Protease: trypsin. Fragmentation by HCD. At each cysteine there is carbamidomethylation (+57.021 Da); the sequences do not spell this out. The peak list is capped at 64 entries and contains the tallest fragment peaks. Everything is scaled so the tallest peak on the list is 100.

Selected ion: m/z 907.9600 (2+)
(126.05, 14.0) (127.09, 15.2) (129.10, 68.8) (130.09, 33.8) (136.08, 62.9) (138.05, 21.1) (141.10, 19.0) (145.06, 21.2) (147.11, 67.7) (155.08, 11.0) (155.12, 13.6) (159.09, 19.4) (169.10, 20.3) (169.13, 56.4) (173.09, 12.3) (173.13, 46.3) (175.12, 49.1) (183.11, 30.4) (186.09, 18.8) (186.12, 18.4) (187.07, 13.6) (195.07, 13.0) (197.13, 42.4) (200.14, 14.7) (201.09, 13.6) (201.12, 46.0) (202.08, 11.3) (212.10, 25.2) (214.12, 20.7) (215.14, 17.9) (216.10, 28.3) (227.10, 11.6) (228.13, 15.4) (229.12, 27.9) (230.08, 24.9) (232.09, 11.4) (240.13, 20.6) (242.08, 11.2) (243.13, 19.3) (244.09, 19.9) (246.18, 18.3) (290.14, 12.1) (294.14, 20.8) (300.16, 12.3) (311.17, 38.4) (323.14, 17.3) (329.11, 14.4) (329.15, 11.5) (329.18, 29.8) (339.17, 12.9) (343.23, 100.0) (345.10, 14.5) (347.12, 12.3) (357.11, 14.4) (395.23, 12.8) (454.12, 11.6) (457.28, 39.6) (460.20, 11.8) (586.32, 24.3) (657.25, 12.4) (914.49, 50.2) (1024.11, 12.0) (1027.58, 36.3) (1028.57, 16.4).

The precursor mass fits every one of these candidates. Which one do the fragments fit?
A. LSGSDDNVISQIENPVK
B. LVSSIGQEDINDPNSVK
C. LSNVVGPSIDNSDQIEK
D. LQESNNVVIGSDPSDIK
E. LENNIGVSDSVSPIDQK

LSGSDDNVISQIENPVK (A).

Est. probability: 0.99
Labelled peaks: y1-18 129.10; y1-17 130.09; y1 147.11; a2 173.13; b2-18 183.11; b2 201.12; SGS internal 232.09; b3-18 240.13; y2 246.18; NPV internal 311.17; DNV internal 329.15; ISQ internal 329.18; y3 343.23; DDN internal 345.10; SGSD internal 347.12; y4 457.28; b5 460.20; y5 586.32; y8 914.49; y9 1027.58